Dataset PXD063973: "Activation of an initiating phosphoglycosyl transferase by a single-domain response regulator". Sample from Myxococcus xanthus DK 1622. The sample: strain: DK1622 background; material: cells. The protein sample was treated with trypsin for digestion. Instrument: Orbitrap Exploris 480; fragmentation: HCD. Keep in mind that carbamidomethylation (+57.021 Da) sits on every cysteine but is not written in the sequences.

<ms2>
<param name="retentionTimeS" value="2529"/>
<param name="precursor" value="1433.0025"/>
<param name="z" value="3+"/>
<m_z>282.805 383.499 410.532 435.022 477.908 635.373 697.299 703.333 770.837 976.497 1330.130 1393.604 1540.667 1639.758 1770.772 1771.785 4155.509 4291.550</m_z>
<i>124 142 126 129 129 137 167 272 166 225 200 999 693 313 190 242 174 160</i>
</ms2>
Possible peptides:
#1 VATACLMTKPGGFSPDYSALSTASLMVFPWDYEPSTGDAR	60%
Labelled peaks:
- 697.299: y12(2+)
- 703.333: y7
- 770.837: y13(2+)
- 976.497: b9
- 1393.604: y12
- 1540.667: y13
- 1639.758: y14
- 1770.772: y15
- 1771.785: y15 13C